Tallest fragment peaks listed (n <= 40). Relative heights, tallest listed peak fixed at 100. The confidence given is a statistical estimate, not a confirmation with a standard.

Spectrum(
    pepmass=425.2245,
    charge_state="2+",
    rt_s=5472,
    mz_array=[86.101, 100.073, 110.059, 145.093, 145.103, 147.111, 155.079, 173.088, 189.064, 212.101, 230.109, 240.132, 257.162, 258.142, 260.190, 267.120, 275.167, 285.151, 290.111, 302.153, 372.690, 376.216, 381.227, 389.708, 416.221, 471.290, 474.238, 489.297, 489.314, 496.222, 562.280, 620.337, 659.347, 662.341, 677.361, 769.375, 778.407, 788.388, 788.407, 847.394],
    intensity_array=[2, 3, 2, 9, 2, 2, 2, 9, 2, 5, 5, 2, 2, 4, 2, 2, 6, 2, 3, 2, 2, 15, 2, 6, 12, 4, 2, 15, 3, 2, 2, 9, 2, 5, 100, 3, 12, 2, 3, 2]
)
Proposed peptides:
1. ATGMLTQK 99%
Elemental formula: C35H64N10O12S
Cleavages seen: 7 of 7
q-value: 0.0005
Measured neutral mass: 848.434 Da
Peak assignments:
147.111 → y1 +K
275.167 → y2 +Q
376.216 → y3 +T
489.297 → y4 +L
620.337 → y5 +M
677.361 → y6 +G
778.407 → y7 +T
389.708 → y7^2
173.088 → b2 +AT
230.109 → b3 +G
474.238 → b5 +ML
258.142 → y2-NH3
471.290 → y4-H2O
659.347 → y6-H2O
155.079 → b2-H2O
212.101 → b3-H2O
145.093 → a2
416.221 → precursor-H2O^2
302.153 → int(GML)

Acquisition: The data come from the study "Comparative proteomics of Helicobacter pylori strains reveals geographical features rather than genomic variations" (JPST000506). Recorded for this sample: organism: Helicobacter pylori. The sample was digested using trypsin.